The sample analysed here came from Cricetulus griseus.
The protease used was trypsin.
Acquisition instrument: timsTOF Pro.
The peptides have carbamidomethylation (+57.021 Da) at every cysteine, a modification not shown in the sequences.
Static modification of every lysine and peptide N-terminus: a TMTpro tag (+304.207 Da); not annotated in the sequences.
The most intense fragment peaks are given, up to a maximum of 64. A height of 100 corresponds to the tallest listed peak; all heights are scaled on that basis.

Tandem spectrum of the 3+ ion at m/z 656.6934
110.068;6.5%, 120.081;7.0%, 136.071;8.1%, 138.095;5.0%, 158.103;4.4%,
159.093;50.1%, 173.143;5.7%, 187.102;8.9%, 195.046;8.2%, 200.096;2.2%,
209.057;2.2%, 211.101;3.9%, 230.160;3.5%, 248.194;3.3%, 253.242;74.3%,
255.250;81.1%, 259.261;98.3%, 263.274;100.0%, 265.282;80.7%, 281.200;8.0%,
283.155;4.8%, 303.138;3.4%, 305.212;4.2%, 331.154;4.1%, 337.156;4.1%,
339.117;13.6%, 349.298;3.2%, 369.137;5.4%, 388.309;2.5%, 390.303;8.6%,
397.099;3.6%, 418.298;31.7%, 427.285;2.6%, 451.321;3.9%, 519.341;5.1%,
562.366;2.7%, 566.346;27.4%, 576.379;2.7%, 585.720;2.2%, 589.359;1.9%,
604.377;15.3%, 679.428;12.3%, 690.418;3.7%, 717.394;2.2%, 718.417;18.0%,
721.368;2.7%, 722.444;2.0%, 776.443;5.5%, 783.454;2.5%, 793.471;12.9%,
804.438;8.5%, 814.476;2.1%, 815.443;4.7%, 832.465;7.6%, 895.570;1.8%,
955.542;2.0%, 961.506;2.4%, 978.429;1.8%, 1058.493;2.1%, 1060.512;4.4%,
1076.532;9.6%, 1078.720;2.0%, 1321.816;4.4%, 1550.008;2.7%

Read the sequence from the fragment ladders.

For the precursor at m/z 656.6934 in charge state 3+, the neutral mass is 1967.058 Da.

The y ions, taken from the C-terminus, build up from water plus a proton (19.018):
y1 451.321: +432.303 = K(+304.21)
y2 566.346: +115.025 = D
y3 679.428: +113.082 = L/I
y4 793.471: +114.043 = N
The last y ion falls 1174.59 short of MH+, which corresponds to a stretch that the mass alone does not identify

b-ion series, N-terminus onward, starting at 1.007 (a proton):
b1 418.298: +417.291 = L/I with the terminal +304.21
b2 604.377: +186.079 = W
b3 718.417: +114.040 = N
b4 832.465: +114.048 = N
b5 961.506: +129.041 = E
b6 1076.532: +115.026 = D

Joining the ladders at b 1076.532 and y 793.471: 99.07 = V

Answer: the peptide is IWNNEDVNLDK, with calculated mass 1967.061 Da. These steps cannot tell L from I.

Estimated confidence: firm, 99%
Identified fragments:
451.32: y1
566.35: y2
679.43: y3
793.47: y4
418.30: b1
604.38: b2
718.42: b3
832.47: b4
961.51: b5
1076.53: b6
776.44: y4-NH3
815.44: b4-NH3
390.30: a1
576.38: a2
690.42: a3
159.09: Imm-W
305.21: cleaved tag